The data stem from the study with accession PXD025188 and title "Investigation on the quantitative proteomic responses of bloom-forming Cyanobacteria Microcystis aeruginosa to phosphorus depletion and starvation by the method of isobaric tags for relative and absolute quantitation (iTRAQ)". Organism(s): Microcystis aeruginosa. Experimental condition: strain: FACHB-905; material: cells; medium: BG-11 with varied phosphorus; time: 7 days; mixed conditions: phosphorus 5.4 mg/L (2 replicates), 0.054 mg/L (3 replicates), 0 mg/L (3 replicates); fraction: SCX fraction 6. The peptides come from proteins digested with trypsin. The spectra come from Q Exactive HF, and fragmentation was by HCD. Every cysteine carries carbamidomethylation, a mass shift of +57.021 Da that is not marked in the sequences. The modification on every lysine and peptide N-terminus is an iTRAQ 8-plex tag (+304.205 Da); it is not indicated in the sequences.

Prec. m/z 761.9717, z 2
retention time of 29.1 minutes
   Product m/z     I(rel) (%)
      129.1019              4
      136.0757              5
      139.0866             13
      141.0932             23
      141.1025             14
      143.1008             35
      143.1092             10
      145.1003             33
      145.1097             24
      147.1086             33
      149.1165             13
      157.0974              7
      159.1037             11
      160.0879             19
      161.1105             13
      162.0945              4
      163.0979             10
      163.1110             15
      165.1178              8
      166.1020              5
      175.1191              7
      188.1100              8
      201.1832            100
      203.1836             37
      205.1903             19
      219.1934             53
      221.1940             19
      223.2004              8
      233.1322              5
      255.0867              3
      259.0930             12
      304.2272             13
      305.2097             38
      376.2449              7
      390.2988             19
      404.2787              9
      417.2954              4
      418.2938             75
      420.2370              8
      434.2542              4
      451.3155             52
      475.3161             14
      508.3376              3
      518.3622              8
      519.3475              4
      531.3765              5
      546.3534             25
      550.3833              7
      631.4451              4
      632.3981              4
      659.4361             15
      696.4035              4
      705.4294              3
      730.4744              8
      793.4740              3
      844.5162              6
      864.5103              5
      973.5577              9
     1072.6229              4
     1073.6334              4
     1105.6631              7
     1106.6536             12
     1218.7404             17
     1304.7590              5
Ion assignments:
| m/z | ion |
|---|---|
| 451.3155 | y1 +K |
| 550.3833 | y2 +V |
| 793.4740 | y4 +NE |
| 864.5103 | y5 +A |
| 418.2938 | b1 +L |
| 475.3161 | b2 +G |
| 546.3534 | b3 +A |
| 659.4361 | b4 +I |
| 730.4744 | b5 +A |
| 844.5162 | b6 +N |
| 973.5577 | b7 +E |
| 1072.6229 | b8 +V |
| 390.2988 | a1 |
| 518.3622 | a3 |
| 631.4451 | a4 |
| 305.2097 | intact tag |
| 1073.6334 | b8 iso1 |
Interpretation: LGAIANEVK
Confidence in the match: confident
Competing matches: none found
Elemental formula: C54[13C]14H119N17[15N]2O19
Calculated monoisotopic mass: 1521.9340 Da
Bond coverage: 8 of 8
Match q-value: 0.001
Residues the ladder does not order: none